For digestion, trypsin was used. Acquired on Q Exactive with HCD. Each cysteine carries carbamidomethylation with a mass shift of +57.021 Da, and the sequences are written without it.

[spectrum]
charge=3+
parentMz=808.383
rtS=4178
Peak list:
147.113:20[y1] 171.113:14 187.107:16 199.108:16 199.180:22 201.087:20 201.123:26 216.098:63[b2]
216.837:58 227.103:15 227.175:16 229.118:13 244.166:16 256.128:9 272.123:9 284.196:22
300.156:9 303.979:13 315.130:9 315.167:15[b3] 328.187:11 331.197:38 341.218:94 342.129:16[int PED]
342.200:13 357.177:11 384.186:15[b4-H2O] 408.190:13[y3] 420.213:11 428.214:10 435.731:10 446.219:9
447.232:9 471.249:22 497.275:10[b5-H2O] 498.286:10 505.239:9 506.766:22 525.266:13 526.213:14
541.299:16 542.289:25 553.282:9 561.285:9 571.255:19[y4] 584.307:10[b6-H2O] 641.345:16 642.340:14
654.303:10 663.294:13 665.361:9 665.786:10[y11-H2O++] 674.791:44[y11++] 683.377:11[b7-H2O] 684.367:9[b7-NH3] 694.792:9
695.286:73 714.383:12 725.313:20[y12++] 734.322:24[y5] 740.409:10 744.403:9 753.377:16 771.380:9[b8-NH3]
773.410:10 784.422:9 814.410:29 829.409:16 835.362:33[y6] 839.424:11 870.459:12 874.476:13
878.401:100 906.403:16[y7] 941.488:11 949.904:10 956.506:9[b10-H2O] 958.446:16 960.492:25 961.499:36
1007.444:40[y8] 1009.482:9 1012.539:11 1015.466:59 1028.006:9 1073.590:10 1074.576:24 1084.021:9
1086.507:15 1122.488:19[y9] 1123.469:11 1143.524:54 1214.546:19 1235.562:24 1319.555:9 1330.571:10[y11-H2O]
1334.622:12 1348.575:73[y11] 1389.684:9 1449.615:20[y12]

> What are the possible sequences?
{"SQVSLSVSSVTPEDTATYYCTK": "99%"}
Likely also present: LLDAQLSTGGIVDPSK, charge 2, m/z 807.44; its peaks: 227.175 [b2], 331.197 [y3], 342.200 [b3], 541.299 [b5], 1073.590 [y11]